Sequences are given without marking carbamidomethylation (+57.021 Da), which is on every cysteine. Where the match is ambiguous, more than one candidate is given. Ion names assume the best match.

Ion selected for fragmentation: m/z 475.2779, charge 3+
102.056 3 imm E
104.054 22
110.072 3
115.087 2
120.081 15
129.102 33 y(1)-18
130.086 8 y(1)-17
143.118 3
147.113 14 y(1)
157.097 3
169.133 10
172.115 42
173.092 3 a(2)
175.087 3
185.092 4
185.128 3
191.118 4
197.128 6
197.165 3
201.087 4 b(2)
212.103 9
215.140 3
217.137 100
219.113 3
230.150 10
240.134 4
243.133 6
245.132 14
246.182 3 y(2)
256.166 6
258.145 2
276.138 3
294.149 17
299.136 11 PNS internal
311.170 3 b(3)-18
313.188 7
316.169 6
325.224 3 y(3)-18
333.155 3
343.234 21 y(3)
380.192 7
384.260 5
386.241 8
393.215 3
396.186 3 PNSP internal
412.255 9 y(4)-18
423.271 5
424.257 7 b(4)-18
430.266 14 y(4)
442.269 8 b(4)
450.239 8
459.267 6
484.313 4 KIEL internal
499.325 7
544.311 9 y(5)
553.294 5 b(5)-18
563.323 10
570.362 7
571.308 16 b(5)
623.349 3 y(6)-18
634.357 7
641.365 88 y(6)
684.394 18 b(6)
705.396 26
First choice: AEKIELVPNSPVK
Reliability: 0.99
Could also be: none close
Modifications: none | Monoisotopic mass: 1422.8082 Da | Error: +2.6 ppm | Matched intensity: 41% | Bond coverage: 10 of 12 | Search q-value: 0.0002 | Residues whose order the peaks leave open: A1-E2, K3-I4
Likely interfering peptide: MIAALGVM(ox)K [z=2] - 245.132 [b(2)], 294.149 [y(2)], 316.169 [b(3)], 393.215 [y(3)], 450.239 [y(4)], 563.323 [y(5)], 634.357 [y(6)], 705.396 [y(7)]

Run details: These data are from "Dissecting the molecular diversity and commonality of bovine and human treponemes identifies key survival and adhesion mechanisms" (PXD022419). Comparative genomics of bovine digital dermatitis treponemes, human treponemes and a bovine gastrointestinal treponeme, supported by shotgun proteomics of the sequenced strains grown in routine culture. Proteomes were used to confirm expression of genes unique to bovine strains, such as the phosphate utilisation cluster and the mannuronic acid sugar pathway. Recorded for this sample: organism: Treponema pedis; material: cell pellet. Digestion of the proteins employed trypsin. Instrument of acquisition: Q Exactive.